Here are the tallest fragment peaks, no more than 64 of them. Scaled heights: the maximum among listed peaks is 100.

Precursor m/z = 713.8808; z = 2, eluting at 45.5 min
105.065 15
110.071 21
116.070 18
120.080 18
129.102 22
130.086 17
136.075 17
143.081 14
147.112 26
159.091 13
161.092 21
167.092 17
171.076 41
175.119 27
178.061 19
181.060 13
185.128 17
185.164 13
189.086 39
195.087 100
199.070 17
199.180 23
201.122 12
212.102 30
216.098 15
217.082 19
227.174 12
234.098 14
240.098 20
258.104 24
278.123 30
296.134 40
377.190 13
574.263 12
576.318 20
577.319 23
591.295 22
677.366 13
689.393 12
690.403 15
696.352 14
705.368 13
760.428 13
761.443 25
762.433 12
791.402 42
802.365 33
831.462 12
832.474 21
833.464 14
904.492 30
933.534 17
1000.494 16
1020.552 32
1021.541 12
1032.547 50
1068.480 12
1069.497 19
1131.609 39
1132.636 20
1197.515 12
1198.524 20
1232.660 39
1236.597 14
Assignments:
b2 195.087
y9 1032.547
y7 791.402
b3 296.134
y11 1232.660
y10 1131.609
b10 1020.552
b3-H2O 278.123
y8 904.492
y1 175.119
y5 591.295
imm. H 110.071
a2 167.092
b4-H2O 377.190
prec-NH3^2 705.368
y5-NH3 574.263
Suggested sequence: GHTVQISLPSTMR - high
Modified residues: none
Molecular formula: C60H103N19O19S
Theoretical neutral mass: 1425.7398 Da
Error: +5.1 ppm
Share of listed intensity explained: 37%
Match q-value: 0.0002
Protein: Carbonic anhydrase 6 (CA6, P23280)
Location: 84-96
Measured neutral mass: 1425.747 Da
Cleavage: one end was not made by the enzyme
Order taken from the database: G1-H2, S7-L8, P9-S10, T11-M12

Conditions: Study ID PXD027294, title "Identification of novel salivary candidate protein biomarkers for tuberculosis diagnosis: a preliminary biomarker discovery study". Source species: Homo sapiens. The sample: material: saliva. Digestion: trypsin. Mass spectrometer Q Exactive, fragmentation HCD.